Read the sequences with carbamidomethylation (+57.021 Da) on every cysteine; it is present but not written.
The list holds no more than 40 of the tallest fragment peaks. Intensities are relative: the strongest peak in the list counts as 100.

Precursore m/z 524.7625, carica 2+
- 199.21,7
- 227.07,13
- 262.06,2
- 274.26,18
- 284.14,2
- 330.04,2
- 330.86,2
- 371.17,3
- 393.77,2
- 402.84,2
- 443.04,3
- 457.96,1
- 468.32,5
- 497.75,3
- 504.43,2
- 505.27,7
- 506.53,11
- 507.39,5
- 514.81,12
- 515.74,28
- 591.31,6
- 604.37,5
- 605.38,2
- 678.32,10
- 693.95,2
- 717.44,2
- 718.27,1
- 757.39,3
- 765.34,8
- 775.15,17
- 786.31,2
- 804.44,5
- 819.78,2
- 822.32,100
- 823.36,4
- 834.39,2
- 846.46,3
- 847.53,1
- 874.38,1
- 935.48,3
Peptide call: LLGSSSDDVR, 0.99
PTMs: none; Molecular formula: C42H73N13O18; Calculated monoisotopic mass: 1047.5197 Da; Precursor mass error: -8.8 ppm; Matched intensity: 76%; Bond coverage: 8 of 9; Protein: Importin subunit alpha-1a (Os01g0253300, Q71VM4); Neutral mass: 1047.510 Da; Order taken from the database: none
Explained peaks: 199.21 a2; 227.07 b2; 274.26 y2; 468.32 y9^2; 504.43 y4; 515.74 prec-H2O^2; 591.31 y5; 678.32 y6; 757.39 b8-H2O; 765.34 y7; 775.15 b8; 804.44 y8-H2O; 822.32 y8; 823.36 y8 isotope; 846.46 a9; 874.38 b9; 935.48 y9

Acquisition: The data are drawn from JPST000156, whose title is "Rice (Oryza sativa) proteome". In terms of species, the sample is from Oryza sativa. Tryptic digests of cultured rice cell proteins, optionally fractionated by SCX or IEF; nanoLC-MS/MS on an LTQ Orbitrap hybrid ion trap-orbitrap. Digestion of the proteins employed trypsin. Analysis was carried out on LTQ Orbitrap. MS2 resolution: low (0.5 m/z tolerance).